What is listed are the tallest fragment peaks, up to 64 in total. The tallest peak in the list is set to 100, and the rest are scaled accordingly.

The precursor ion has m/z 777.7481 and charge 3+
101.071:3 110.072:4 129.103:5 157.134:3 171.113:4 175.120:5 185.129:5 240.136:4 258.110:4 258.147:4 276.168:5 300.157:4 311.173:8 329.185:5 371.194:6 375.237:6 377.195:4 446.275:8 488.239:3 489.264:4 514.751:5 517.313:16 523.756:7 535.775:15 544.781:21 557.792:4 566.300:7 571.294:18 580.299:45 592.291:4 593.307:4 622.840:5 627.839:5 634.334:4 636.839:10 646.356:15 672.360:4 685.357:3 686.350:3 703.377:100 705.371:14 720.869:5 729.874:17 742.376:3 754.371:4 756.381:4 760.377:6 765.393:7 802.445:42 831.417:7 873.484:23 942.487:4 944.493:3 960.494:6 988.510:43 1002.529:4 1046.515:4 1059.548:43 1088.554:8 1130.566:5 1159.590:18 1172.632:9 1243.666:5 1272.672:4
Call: LGSAPAHAPGTQALADAVGEAAVTR
Reliability: almost certain, 99%
Mods: none
Formula: C99H163N31O34
Precursor error: +10.5 ppm
Protein's organism: Nitratidesulfovibrio vulgaris
Measured neutral mass: 2330.222 Da
Order taken from the database: L1-G2, P5-H7, P9-T11
Interpreted peaks:
mz,ion
703.377,y7
580.299,b13++
1059.548,y11
988.510,y10
802.445,y8
873.484,y9
544.781,b12++
1159.590,b13
571.294,b13-H2O++
729.874,b16++
517.313,y5
535.775,b12-H2O++
646.356,y6
705.371,b8
636.839,b14++
1172.632,y12
446.275,y4
1088.554,b12
311.173,b4-H2O
765.393,b17++
960.494,b11
375.237,y3
371.194,internal-ALAD
329.185,b4
276.168,y2
175.120,y1
627.839,b14-H2O++
720.869,b16-H2O++
1243.666,y13
185.129,internal-AL
756.381,b17-H2O++
377.195,internal-APAH
672.360,b15++
258.110,internal-ADA
634.334,b7
258.147,b3
171.113,b2
240.136,b3-H2O
1272.672,b14
110.072,Imm-H
942.487,b11-H2O
300.157,internal-LAD
944.493,y20-H2O++
157.134,internal-AL-CO
101.071,Imm-Q
686.350,y7-NH3

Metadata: The study's record names Nitratidesulfovibrio vulgaris str. Hildenborough and Methanococcus maripaludis S2. Experimental condition: material: whole cells; medium: CCMA medium, anaerobic, 37 °C; time: stationary phase. Proteins were cut into peptides with trypsin. These are HCD spectra acquired on Orbitrap Exploris 480.